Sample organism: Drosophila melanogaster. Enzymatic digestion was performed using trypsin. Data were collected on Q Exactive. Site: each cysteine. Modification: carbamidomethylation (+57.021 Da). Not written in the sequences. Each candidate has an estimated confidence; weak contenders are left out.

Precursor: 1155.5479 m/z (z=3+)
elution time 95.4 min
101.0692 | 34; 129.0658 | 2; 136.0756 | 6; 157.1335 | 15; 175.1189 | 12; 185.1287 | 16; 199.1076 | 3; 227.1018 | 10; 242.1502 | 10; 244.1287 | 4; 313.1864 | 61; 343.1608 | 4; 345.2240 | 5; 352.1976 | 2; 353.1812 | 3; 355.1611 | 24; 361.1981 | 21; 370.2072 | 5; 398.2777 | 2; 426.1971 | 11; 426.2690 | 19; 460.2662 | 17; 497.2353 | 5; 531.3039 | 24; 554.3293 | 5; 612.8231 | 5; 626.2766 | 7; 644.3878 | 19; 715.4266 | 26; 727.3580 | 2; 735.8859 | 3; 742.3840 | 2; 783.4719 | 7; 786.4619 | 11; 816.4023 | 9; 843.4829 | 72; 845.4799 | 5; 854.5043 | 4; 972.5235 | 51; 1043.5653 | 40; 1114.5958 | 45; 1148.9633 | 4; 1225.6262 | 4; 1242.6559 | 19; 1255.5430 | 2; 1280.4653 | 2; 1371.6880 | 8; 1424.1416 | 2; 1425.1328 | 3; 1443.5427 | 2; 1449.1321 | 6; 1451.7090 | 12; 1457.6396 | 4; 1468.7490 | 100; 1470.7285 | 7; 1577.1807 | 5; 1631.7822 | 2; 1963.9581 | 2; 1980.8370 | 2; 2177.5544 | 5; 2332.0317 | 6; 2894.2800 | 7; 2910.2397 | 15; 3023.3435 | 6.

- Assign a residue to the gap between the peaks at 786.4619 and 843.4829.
  The gap amounts to 57.0210; the matching residue is glycine (G) at residue mass 57.0215.

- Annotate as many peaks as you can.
  175.12  y1
361.20  y2
460.27  y3
531.30  y4
644.39  y5
715.43  y6
786.46  y7
843.48  y8
972.52  y9
1043.57  y10
1114.60  y11
1242.66  y12
1371.69  y13
1468.75  y14
816.40  y15²⁺
185.13  b2
313.19  b3
426.27  b4
554.33  b5
742.38  b7
1225.63  y12-NH3
612.82  y12-H2O²⁺
2894.28  y26-NH3
157.13  a2
398.28  a4
129.07  GA internal
199.11  PE-CO internal
227.10  PE internal
242.15  LQ internal
355.16  PEQ internal
370.21  QLQ internal
426.20  PEQA internal
497.24  PEQAA internal
626.28  PEQAAE internal
101.07  imm(Q)
136.08  imm(Y)

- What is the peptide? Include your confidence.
  ALQLQGMYEVHVDSM[+15.9949]DYPEQAAEGAALAVWR (confidence 0.90); or ALQLQGM[+15.9949]YEVHVDSMDYPEQAAEGAALAVWR (confidence 0.10)
Localization is not certain.

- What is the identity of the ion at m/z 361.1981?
  The peak at m/z 361.1981 belongs to y2, i.e. the last 2 residues (WR), charge 1+.

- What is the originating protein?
  Cytosol aminopeptidase (loopin-1, Q7K2S9), residues 137 to 167.

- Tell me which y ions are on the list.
  y1, y2, y3, y4, y5, y6, y7, y8, y9, y10, y11, y12, y13, y14 and y15.